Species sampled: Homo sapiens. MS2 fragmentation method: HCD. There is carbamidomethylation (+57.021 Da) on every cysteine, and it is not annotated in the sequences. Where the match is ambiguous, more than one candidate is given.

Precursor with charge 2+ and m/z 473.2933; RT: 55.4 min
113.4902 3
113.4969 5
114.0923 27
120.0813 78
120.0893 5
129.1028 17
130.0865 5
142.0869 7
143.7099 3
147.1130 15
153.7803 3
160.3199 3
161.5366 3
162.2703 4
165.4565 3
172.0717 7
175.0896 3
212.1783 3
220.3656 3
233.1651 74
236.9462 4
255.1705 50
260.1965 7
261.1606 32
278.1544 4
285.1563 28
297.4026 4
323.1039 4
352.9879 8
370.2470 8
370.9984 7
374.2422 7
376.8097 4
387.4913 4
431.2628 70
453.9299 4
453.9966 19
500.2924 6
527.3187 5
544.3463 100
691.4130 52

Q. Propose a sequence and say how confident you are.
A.
- (ac)-VIFLGLNK [0.99]

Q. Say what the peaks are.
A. y1 147.1130, y2 261.1606, y3 374.2422, y4 431.2628, y5 544.3463, y6 691.4130, b1 142.0869, b2 255.1705, y1-H2O 129.1028, y1-NH3 130.0865, y5-NH3 527.3187, a1 114.0923, int. GLN 285.1563, immonium F 120.0813

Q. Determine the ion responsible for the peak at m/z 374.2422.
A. The peak at m/z 374.2422 is the ion y3, which here means the last 3 residues (LNK), charge 1+.